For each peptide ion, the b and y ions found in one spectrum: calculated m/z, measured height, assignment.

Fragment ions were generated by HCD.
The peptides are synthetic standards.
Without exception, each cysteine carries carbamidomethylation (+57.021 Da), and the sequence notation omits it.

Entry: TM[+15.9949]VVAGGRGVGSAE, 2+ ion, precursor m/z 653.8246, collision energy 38
'148.060' '0.06' y(1)+;
'219.098' '0.03' y(2)+;
'249.090' '1.00' b(2)+;
'348.159' '0.35' b(3)+;
'447.227' '0.03' b(4)+;
'519.241' '0.01' y(6)+;
'732.363' '0.03' y(8)+;
'789.385' '0.19' y(9)+;
'860.422' '0.38' y(10)+;
'959.490' '0.29' y(11)+;
'1058.559' '0.25' y(12)+;
'1088.552' '0.01' b(12)+

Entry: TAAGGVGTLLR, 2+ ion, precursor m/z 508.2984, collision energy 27
'173.092' '0.65' b(2)+;
'175.119' '0.04' y(1)+;
'244.129' '0.15' b(3)+;
'288.203' '0.02' y(2)+;
'301.151' '0.03' b(4)+;
'358.172' '0.04' b(5)+;
'386.737' '0.01' y(8)++;
'401.287' '0.03' y(3)+;
'422.256' '0.07' y(9)++;
'457.241' '0.04' b(6)+;
'457.775' '0.02' y(10)++;
'502.335' '0.06' y(4)+;
'559.356' '0.61' y(5)+;
'658.425' '0.12' y(6)+;
'715.446' '0.22' y(7)+;
'772.468' '0.66' y(8)+;
'843.505' '1.00' y(9)+;
'914.542' '0.04' y(10)+

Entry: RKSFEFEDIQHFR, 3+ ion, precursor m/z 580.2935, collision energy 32
'175.119' '0.28' y(1)+;
'230.127' '0.18' y(3)++;
'260.156' '0.02' b(4)++;
'285.203' '0.03' b(2)+;
'294.156' '0.06' y(4)++;
'322.187' '0.41' y(2)+;
'324.677' '0.09' b(5)++;
'350.698' '0.20' y(5)++;
'372.235' '0.02' b(3)+;
'398.211' '0.17' b(6)++;
'408.212' '0.19' y(6)++;
'459.246' '0.75' y(3)+;
'462.732' '0.13' b(7)++;
'472.733' '0.06' y(7)++;
'519.304' '0.09' b(4)+;
'520.246' '0.76' b(8)++;
'546.267' '0.12' y(8)++;
'576.788' '0.08' b(9)++;
'587.305' '1.00' y(4)+;
'610.788' '0.01' y(9)++;
'640.817' '0.05' b(10)++;
'648.346' '0.48' b(5)+;
'700.389' '0.36' y(5)+;
'709.347' '0.05' b(11)++;
'782.881' '0.03' b(12)++;
'791.886' '0.04' y(12)++;
'795.415' '0.13' b(6)+;
'815.416' '0.60' y(6)+;
'924.457' '0.13' b(7)+;
'944.458' '0.30' y(7)+;
'1039.484' '0.52' b(8)+;
'1091.527' '0.10' y(8)+;
'1152.568' '0.07' b(9)+;
'1220.569' '0.01' y(9)+;
'1280.627' '0.08' b(10)+

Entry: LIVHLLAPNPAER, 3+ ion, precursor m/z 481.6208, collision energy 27
'175.119' '0.05' y(1)+;
'227.175' '0.05' b(2)+;
'236.629' '0.27' y(4)++;
'293.651' '0.02' y(5)++;
'304.162' '0.04' y(2)+;
'342.177' '0.44' y(6)++;
'345.239' '0.02' b(6)++;
'375.199' '0.08' y(3)+;
'377.696' '0.05' y(7)++;
'380.758' '0.04' b(7)++;
'429.284' '0.06' b(8)++;
'463.303' '0.10' b(4)+;
'472.251' '1.00' y(4)+;
'559.309' '0.03' y(10)++;
'576.387' '0.20' b(5)+;
'586.294' '0.16' y(5)+;
'608.844' '0.04' y(11)++;
'683.347' '0.21' y(6)+;
'689.471' '0.20' b(6)+;
'754.384' '0.04' y(7)+;
'760.508' '0.69' b(7)+;
'867.468' '0.03' y(8)+;
'971.604' '0.04' b(9)+;
'980.552' '0.03' y(9)+